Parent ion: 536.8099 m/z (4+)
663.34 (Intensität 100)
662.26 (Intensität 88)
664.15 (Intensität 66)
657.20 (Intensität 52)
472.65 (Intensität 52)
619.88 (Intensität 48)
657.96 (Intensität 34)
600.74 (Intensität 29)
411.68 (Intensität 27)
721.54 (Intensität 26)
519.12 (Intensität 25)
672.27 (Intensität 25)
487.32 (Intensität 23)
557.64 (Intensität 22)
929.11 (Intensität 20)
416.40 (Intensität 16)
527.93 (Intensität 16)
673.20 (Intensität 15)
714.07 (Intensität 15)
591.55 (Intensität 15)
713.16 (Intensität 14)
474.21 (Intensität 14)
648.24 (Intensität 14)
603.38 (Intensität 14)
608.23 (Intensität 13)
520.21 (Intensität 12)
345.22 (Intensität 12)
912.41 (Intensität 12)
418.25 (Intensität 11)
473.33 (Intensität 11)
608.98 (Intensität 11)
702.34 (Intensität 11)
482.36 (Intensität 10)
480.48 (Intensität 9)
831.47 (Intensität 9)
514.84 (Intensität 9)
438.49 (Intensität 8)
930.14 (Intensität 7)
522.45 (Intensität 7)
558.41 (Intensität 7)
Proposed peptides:
  (+304.21)-RLEEMLRPLVEEGLR	very high, 99%
Precursor error: -0.1 ppm; Measured neutral mass: 2143.210 Da
Identified fragments:
mz,ion
657.20,y11^2
619.88,b13^3
721.54,y12^2
929.11,b13^2
591.55,y10^2
474.21,y4
603.38,y5
345.22,y3
912.41,y8
702.34,y6
482.36,b5^2
514.84,b10^3

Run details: The material is from Homo sapiens. Protease for the digest: trypsin. MS instrument: Orbitrap Eclipse | fragmentation: CID. Fragment m/z values are accurate only to about 0.5.